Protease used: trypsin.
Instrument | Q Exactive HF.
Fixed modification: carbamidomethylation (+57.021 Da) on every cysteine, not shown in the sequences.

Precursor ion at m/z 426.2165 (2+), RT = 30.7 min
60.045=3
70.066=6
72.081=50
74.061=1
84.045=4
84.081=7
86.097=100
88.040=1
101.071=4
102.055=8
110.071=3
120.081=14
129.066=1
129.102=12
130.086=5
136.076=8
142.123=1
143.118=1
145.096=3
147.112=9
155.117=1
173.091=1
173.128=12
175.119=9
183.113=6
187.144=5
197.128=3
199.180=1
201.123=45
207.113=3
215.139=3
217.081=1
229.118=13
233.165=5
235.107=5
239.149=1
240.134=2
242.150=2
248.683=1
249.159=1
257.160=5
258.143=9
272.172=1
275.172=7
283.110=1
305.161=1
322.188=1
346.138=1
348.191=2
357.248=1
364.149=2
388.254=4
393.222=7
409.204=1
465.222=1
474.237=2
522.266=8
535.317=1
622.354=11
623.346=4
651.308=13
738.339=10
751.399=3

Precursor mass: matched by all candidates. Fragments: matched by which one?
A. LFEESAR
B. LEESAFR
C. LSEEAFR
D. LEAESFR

Which one? C, LSEEAFR.

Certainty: very high
Peak assignments: {"Imm-S": 60.045, "Imm-E-H2O": 84.045, "Imm-L/I": 86.097, "Imm-E": 102.055, "Imm-F": 120.081, "a2": 173.128, "y1": 175.119, "b2-H2O": 183.113, "b2": 201.123, "internal-SE": 217.081, "y2-NH3": 305.161, "y2": 322.188, "y3": 393.222, "y4": 522.266, "y5": 651.308, "y6": 738.339}